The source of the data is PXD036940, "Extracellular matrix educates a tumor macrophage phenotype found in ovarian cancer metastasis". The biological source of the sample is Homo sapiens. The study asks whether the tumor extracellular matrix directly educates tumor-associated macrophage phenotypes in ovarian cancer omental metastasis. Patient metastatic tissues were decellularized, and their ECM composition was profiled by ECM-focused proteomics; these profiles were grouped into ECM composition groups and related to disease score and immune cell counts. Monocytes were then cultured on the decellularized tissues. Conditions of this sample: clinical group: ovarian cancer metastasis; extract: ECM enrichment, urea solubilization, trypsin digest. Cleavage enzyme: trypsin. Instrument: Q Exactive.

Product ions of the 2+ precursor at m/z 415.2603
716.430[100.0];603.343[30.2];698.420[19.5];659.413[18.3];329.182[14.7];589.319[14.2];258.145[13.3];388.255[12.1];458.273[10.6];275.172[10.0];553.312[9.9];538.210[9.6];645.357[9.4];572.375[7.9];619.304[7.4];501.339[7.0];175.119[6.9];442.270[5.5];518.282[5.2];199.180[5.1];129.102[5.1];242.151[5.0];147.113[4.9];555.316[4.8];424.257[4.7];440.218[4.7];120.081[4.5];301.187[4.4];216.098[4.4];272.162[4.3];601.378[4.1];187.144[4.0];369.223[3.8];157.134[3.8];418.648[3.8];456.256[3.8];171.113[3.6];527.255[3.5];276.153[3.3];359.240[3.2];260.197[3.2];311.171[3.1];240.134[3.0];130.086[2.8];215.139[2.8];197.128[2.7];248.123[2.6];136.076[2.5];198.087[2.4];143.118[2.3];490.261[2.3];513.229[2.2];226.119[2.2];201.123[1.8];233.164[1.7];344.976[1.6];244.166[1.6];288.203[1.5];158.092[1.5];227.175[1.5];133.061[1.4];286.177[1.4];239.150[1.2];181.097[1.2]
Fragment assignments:
147.113	y1+
275.172	y2+
388.255	y3+
501.339	y4+
572.375	y5+
659.413	y6+
716.430	y7+
171.113	b2+
258.145	b3+
329.182	b4+
442.270	b5+
129.102	y1-H2O+
130.086	y1-NH3+
698.420	y7-H2O+
240.134	b3-H2O+
311.171	b4-H2O+
424.257	b5-H2O+
143.118	a2+
301.187	a4+
198.087	internal-GSA-H2O
199.180	internal-LI-CO
216.098	internal-GSA
227.175	internal-LI
242.151	internal-IQ
272.162	internal-SAL
Interpretation: IGSALIQK (confidence 0.99)
Modifications: none
Chemical formula: C37H68N10O11
Precursor error: -1.0 ppm
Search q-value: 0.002
From protein: Long-chain-fatty-acid--CoA ligase 1 (ACSL1, P33121)
Position in protein: 133-140
Taxon: Homo sapiens
Specificity: one end was not made by the enzyme